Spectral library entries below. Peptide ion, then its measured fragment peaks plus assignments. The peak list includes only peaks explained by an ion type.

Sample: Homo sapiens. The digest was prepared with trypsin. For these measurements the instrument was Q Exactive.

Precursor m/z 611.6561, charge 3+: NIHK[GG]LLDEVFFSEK
110.072=49 [immonium H],
120.081=65 [immonium F],
129.102=31 [y1-H2O],
147.112=18 [y1],
200.139=59 [a2],
228.134=12 [b2],
258.143=14 [y2-H2O],
276.155=12 [y2],
363.186=51 [y3],
365.193=18 [b3],
493.287=14 [int(IHK[GG])],
510.255=53 [y4],
539.290=12 [b8^2+],
606.369=17 [int(IHK[GG]L)],
657.325=100 [y5],
720.412=21 [b5],
756.391=40 [y6],
833.497=17 [b6],
885.428=28 [y7],
1000.462=50 [y8],
1077.558=13 [b8],
1113.534=18 [y9]
Confidence in the match: secure

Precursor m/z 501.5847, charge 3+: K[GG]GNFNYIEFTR
102.055=6 [immonium E],
120.080=74 [immonium F],
136.075=72 [immonium Y],
175.118=26 [y1],
249.123=5 [int(FT)],
259.138=7 [y2-NH3],
262.118=5 [int(NF)],
276.166=6 [y2],
300.164=6 [b2],
397.178=9 [b3-NH3],
406.206=6 [y3-NH3],
414.207=11 [b3],
423.233=26 [y3],
534.264=12 [y4-H2O],
552.275=100 [y4],
561.276=14 [b4],
658.289=6 [b5-NH3],
665.358=39 [y5],
675.316=27 [b5],
828.429=9 [y6],
838.379=23 [b6]
Confidence in the match: secure

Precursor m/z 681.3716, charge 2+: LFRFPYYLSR
112.087=30 [immonium R-NH3],
120.081=70 [immonium F],
136.075=49 [immonium Y],
175.119=90 [y1],
233.164=55 [a2],
245.124=50 [y2-NH3],
261.123=18 [int(PY)],
261.159=21 [b2],
375.235=18 [y3],
417.259=48 [b3],
672.368=33 [parent-H2O^2+],
672.862=36 [parent-NH3^2+],
796.454=20 [a6],
798.409=100 [y6],
824.449=33 [b6],
945.484=83 [y7],
959.514=31 [a7],
987.491=32 [b7],
1084.564=35 [y8-NH3],
1100.599=20 [b8],
1101.584=20 [y8],
1187.617=39 [b9]
Confidence in the match: secure